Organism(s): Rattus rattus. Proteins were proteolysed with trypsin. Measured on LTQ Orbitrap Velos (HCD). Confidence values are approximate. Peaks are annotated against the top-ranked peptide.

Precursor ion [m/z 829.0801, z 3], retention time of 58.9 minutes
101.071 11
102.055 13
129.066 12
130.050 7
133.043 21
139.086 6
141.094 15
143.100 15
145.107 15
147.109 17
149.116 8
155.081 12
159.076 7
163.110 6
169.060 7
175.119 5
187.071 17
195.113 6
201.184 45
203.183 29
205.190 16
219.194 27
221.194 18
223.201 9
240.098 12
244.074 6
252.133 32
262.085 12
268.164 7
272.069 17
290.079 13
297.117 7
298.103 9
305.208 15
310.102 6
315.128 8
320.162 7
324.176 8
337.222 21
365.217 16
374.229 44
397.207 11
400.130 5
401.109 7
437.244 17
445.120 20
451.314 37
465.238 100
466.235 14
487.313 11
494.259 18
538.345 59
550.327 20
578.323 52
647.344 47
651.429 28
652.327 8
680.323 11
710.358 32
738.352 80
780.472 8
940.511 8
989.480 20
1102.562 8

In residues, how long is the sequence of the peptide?
16 residues long.

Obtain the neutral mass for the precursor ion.
2484.218 Da, where the mass equals 3 times (m/z − 1.00728).

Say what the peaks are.
immonium Q (101.07); immonium E (102.06); immonium C(cam) (133.04); internal-PPG (252.13); internal-PGL (268.16); internal-GEQ-H2O (297.12); tag ion (305.21); internal-GEQ (315.13); internal-PPGL (365.22); internal-PGLE (397.21); a1 (437.24); y1 (451.31); b1 (465.24); b1 iso1 (466.24); internal-PPGLE (494.26); y2 (538.35); a2 (550.33); b2 (578.32); y3 (651.43); a3 (710.36); b3 (738.35); y4 (780.47); b6 (989.48); b7 (1102.56)

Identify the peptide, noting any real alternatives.
[iTRAQ8plex]-C[Carbamidomethyl]IC[Carbamidomethyl]PPGLEGEQC[Carbamidomethyl]ELSK[iTRAQ8plex] 99%

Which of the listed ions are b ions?
b1, b2, b3, b6 and b7.

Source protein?
Wnt inhibitory factor 1 (Wif1, Q6IN38, Rattus norvegicus), residues 262 to 277.

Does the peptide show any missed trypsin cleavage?
None were missed.

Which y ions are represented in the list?
y1, y2, y3 and y4.